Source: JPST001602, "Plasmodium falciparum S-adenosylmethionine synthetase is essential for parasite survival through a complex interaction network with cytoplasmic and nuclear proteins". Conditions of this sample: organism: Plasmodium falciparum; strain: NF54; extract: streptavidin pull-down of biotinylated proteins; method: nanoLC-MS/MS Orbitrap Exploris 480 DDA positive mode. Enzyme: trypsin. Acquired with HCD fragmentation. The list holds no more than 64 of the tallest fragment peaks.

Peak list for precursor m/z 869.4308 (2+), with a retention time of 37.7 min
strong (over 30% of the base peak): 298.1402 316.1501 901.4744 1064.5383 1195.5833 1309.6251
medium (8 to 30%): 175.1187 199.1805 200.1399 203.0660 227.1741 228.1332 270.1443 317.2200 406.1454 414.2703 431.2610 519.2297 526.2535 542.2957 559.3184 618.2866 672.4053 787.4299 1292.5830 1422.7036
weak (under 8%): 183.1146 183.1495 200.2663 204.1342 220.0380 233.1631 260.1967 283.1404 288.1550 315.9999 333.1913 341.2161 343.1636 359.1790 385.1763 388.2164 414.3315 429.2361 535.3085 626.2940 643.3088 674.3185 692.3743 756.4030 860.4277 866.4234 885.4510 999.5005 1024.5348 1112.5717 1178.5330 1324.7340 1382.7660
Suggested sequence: DSLINMYNDLQNGLK - 99%
Mods: none
Molecular formula: C74H120N20O26S
Theoretical neutral mass: 1736.8403 Da
Backbone bonds with an ion: 12 of 14
Stretches of unproven order: D1-S2, L14-K15
Ion assignments:
298.1402: b3-18
1309.6251: y11
1064.5383: y9
316.1501: b3
901.4744: y8
1195.5833: y10
203.0660: b2
199.1805: int. LI-28
228.1332: int. IN
672.4053: y6
1292.5830: y11-17
431.2610: y4
200.1399: int. IN-28
227.1741: int. LI
559.3184: y5
787.4299: y7
1422.7036: y12
317.2200: y3
526.2535: b5-17
542.2957: y5-17
429.2361: b4
674.3185: b6
288.1550: a3
343.1636: int. NDL
341.2161: int. LIN
860.4277: parent-18^2+
260.1967: y2
Further peaks fit a co-eluting peptide: ESVVYGLHNLLVPIGK/2 at m/z 869.50, with y2 204.1342, y4 414.2703, b8 885.4510, b10 1112.5717, b12 1324.7340